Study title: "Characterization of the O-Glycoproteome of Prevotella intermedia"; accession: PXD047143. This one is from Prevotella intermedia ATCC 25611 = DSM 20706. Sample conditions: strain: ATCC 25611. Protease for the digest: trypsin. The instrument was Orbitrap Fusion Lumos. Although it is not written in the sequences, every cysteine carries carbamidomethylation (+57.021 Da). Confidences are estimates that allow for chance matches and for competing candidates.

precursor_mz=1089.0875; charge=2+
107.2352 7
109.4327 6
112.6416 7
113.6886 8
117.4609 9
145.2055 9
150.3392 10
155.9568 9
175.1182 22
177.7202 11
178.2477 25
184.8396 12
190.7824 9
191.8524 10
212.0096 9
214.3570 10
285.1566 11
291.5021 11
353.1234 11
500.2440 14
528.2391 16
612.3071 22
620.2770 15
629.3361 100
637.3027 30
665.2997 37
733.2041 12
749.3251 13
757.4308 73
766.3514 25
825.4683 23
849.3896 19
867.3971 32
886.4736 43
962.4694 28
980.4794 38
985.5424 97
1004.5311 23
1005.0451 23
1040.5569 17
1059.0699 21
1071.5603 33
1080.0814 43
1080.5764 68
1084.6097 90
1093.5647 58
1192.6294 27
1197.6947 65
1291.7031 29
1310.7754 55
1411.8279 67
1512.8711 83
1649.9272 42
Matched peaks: [(175.1182, "y1+ +R"), (629.3361, "y5+"), (757.4308, "y6+ +K"), (886.4736, "y7+ +E"), (985.5424, "y8+ +V"), (1084.6097, "y9+ +V"), (1197.6947, "y10+ +L"), (1310.7754, "y11+ +L"), (1411.8279, "y12+ +T"), (1512.8711, "y13+ +T"), (1649.9272, "y14+ +H"), (825.4683, "y14++"), (285.1566, "b3+ +VAN"), (528.2391, "b5+ +NE"), (665.2997, "b6+ +H"), (766.3514, "b7+ +T"), (867.3971, "b8+ +T"), (980.4794, "b9+ +L"), (1093.5647, "b10+ +L"), (1192.6294, "b11+ +V"), (1291.7031, "b12+ +V"), (612.3071, "y5-NH3+"), (749.3251, "b7-NH3+"), (849.3896, "b8-H2O+"), (962.4694, "b9-H2O+"), (500.2440, "a5+"), (637.3027, "a6+"), (1080.0814, "prec-H2O++"), (1080.5764, "prec-NH3++")]
Peptide candidates: {"VANNEHTTLLVVEKPQQTR": "almost certain, 99%"}
Modified residues: none
Molecular formula: C93H157N29O31
Explained intensity: 80%
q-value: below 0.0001
Neutral mass: 2176.160 Da
Order not shown by the fragments: V1-N3, N4-E5, P15-T18